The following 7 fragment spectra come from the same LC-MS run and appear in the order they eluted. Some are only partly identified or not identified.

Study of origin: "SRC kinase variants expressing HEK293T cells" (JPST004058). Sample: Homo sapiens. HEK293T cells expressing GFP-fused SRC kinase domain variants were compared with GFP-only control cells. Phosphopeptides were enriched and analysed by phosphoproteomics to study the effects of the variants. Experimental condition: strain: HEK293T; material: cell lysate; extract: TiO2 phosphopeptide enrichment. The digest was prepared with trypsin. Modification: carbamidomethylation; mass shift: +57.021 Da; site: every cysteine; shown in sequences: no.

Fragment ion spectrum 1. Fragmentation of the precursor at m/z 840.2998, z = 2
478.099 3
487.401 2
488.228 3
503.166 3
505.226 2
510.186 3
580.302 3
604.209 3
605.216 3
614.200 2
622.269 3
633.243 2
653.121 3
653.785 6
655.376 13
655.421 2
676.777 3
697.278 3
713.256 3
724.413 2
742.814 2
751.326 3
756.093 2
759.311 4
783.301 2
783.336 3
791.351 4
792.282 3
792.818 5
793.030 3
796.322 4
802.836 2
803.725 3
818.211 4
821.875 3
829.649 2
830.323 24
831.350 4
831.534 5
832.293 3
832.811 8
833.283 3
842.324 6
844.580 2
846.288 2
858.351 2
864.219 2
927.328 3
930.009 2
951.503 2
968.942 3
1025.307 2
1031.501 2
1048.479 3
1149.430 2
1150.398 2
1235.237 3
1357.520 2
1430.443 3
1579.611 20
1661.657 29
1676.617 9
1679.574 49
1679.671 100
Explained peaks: none
Plausible peptides: no peptide assigned

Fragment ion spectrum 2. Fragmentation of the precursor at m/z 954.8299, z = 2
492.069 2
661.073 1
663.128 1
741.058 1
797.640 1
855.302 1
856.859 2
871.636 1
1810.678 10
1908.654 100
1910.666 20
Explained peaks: none
Plausible peptides: no confident match

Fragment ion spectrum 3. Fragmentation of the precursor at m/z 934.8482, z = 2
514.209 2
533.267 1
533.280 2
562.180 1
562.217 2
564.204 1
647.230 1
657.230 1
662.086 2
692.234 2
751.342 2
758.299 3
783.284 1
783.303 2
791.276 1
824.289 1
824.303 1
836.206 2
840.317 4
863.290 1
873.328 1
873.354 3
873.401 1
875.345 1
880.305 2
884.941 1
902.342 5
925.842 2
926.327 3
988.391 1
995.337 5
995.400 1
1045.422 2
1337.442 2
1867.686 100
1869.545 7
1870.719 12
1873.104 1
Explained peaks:
926.327  parent-NH3^2
758.299  y6
1045.422  y9
925.842  parent-H2O^2
514.209  y9-H2O^2
824.289  b6
657.230  b11^2
Plausible peptides:
- QREENS[Phospho]SEASDVET[Phospho]K	15%
- QREENS[Phospho]SEAS[Phospho]DVETK	10%
- none of these	75%
The peaks do not settle the modification site.

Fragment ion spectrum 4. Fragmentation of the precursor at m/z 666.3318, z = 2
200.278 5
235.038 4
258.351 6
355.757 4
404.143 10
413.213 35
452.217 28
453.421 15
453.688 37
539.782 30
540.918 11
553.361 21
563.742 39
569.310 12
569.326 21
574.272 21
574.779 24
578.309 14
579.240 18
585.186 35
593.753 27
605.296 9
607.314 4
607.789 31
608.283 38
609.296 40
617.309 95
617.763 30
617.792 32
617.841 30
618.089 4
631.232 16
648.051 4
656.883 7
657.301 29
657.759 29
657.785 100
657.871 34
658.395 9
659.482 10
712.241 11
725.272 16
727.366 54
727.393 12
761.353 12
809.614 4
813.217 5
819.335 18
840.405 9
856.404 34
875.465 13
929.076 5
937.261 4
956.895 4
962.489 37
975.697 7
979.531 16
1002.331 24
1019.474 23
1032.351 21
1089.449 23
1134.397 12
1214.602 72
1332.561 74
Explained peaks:
727.366  y6
856.404  y7
574.779  y9^2 isotope
1019.474  y8
574.272  y9^2
605.296  b5
Plausible peptides:
- LAQYEPPQEEK	75%
- none of these	25%

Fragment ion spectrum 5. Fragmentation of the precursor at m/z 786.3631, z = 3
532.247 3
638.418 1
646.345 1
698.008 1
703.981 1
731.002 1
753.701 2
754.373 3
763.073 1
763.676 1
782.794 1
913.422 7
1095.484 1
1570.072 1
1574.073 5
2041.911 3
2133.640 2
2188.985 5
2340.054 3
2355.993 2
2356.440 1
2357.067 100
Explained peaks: none
Plausible peptides: no confident match

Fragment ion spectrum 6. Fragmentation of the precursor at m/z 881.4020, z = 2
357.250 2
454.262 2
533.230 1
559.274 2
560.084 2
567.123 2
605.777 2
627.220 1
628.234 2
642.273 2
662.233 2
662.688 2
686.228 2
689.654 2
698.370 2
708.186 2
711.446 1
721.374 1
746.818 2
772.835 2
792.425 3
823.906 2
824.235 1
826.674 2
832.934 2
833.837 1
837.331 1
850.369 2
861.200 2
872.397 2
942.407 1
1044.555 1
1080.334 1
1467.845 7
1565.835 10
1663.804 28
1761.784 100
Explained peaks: none
Plausible peptides: unidentified

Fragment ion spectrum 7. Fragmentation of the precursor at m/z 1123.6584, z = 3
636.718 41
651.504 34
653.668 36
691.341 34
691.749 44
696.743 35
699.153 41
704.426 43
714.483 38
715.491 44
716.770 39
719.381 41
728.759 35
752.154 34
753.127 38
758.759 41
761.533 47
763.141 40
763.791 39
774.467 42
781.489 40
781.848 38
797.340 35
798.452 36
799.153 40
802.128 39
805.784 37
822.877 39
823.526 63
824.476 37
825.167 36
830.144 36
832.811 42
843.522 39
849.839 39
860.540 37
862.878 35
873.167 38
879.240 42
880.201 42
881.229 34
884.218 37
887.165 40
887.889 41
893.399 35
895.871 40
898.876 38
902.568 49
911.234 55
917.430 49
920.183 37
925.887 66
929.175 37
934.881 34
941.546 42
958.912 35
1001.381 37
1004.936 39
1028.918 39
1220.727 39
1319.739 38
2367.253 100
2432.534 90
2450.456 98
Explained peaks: none
Plausible peptides: no reliable match